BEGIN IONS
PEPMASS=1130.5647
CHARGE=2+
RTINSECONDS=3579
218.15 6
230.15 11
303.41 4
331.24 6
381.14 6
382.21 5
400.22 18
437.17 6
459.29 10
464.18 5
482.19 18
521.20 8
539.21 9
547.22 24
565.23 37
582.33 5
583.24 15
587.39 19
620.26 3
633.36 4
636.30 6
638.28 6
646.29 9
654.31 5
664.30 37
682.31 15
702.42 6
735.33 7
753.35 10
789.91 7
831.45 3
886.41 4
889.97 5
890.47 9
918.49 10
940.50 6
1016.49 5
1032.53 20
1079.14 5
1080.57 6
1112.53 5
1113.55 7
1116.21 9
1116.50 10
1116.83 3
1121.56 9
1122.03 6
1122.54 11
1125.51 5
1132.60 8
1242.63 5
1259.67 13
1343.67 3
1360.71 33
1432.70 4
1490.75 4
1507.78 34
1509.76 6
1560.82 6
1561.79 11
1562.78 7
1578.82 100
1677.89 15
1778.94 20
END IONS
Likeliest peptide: KTC[Trioxidation]TTVAFTQVNSEDKGALAK
Assignment confidence: 65%
Measured neutral mass: 2259.115 Da
Matched peaks:
  218.15 y2
  230.15 b2
  331.24 y3
  381.14 b3
  459.29 y5
  464.18 b4-H2O
  482.19 b4
  565.23 b5-H2O
  583.24 b5
  587.39 y6
  654.31 a6
  664.30 b6-H2O
  682.31 b6
  702.42 y7
  735.33 b7-H2O
  753.35 b7
  789.91 y15²⁺
  831.45 y8
  889.97 y17²⁺
  890.47 y17²⁺ isotope
  918.49 y9
  940.50 y18²⁺
  1032.53 y10
  1121.56 precursor-H2O²⁺
  1122.03 precursor-NH3²⁺
  1122.54 precursor-NH3²⁺ isotope
  1242.63 y12-NH3
  1259.67 y12
  1343.67 y13-NH3
  1360.71 y13
  1490.75 y14-NH3
  1507.78 y14
  1560.82 y15-H2O
  1561.79 y15-NH3
  1578.82 y15
  1677.89 y16
  1778.94 y17

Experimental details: Sample origin: Homo sapiens. Sample details: material: cells; extract: anti-Flag immunoprecipitation. The digestion used trypsin. Precursors were fragmented using HCD; instrument: Q Exactive HF.